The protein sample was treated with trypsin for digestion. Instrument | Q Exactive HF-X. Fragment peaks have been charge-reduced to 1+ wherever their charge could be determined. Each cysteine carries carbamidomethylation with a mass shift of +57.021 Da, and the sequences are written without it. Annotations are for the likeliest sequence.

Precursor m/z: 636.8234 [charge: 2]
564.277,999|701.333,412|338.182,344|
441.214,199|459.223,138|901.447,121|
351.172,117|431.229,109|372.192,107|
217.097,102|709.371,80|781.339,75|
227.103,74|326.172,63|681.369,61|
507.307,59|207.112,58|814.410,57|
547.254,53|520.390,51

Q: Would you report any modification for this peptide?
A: Yes, specifically cyclisation to pyroglutamate on the N-terminus.

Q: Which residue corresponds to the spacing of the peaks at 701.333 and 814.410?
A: The difference is 113.077, which corresponds to leucine or isoleucine (L/I), residue mass 113.084.

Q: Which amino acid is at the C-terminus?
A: Arginine (R).

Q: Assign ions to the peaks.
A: y4 (564.277), y5 (701.333), y2 (338.182), b4-H2O (441.214), b4 (459.223), y7 (901.447), y5 2+ (351.172), a4 (431.229), b3 (372.192), b6 (709.371), PE internal (227.103), a6 (681.369), b2-H2O (207.112), y6 (814.410), y4-NH3 (547.254)

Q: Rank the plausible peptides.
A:
* (pyro)-QLFSIHPEYR: confident

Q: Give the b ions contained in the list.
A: b3, b4 and b6.

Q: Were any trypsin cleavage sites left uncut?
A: No missed sites.